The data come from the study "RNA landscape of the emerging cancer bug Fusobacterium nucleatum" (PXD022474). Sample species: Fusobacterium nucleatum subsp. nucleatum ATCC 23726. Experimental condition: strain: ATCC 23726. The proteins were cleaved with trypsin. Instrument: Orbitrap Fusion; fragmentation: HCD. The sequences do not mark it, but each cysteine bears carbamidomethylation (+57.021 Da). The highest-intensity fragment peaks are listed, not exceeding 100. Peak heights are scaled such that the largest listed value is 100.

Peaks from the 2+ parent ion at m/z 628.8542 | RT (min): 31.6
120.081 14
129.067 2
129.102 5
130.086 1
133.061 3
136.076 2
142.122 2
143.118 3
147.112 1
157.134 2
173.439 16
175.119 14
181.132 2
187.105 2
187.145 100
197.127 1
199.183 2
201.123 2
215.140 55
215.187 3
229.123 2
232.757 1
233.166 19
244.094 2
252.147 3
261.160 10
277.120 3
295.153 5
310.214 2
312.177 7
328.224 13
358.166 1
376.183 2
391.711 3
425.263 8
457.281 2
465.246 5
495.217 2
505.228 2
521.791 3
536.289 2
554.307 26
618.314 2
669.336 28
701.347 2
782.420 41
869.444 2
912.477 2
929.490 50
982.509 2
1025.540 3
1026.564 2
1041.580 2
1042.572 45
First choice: TILFLDEIHR
Certainty: 99%
Chemical formula: C58H93N15O16; Theoretical neutral mass: 1255.6925 Da; Error: +1.1 ppm; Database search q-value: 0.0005; Precursor neutral mass: 1255.694 Da
Identified fragments:
a2: 187.15
b2: 215.14
y7: 929.49
y8: 1042.57
y6: 782.42
y5: 669.34
y4: 554.31
LF-CO internal: 233.17
y1: 175.12
imm(F): 120.08
b3: 328.22
LF internal: 261.16
y3: 425.26
y2: 312.18
y7^2: 465.25
y2-NH3: 295.15
y8-NH3: 1025.54
y6^2: 391.71
y8^2: 521.79
b4-H2O: 457.28
FLDE internal: 505.23
y4-H2O: 536.29
b3-H2O: 310.21
b2-H2O: 197.13